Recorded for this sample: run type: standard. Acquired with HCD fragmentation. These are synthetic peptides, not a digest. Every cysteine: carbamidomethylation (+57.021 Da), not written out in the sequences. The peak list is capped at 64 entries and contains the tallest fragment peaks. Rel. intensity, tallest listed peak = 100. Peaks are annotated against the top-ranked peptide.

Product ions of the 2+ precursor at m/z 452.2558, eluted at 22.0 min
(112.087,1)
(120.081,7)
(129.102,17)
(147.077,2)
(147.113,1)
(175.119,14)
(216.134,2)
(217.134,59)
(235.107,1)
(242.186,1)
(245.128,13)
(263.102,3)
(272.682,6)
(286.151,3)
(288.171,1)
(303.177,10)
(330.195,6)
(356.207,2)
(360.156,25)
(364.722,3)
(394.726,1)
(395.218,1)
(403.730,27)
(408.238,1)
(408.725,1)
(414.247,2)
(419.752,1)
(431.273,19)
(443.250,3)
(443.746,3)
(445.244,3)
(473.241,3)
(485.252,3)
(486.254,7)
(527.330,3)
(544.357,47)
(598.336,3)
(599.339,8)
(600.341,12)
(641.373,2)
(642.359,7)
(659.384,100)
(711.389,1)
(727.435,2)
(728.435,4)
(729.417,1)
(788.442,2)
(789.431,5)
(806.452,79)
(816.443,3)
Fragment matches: y1+ +R = 175.119; y2+ +Q = 303.177; y3+ +K = 431.273; y4+ +L = 544.357; y4++ = 272.682; y5+ +D = 659.384; y5++ = 330.195; y6+ +F = 806.452; y6++ = 403.730; b2+ +PF = 245.128; b3+ +D = 360.156; b4+ +L = 473.241; y2-NH3+ = 286.151; y3-NH3+ = 414.247; y4-NH3+ = 527.330; y5-H2O+ = 641.373; y5-NH3+ = 642.359; y6-H2O+ = 788.442; y6-NH3+ = 789.431; y6-H2O++ = 394.726; y6-NH3++ = 395.218; b6-H2O+ = 711.389; a2+ = 217.134; a4+ = 445.244; precursor-H2O++ = 443.250; precursor-NH3++ = 443.746; int(FD-CO) = 235.107; int(LK) = 242.186; int(FD) = 263.102; imm R-NH3 = 112.087; imm F = 120.081
Suggested sequence: PFDLKQR (99%)
Modifications: none | Formula: C41H66N12O11 | Monoisotopic mass: 902.4974 Da | Error: -0.4 ppm | Share of listed intensity explained: 86%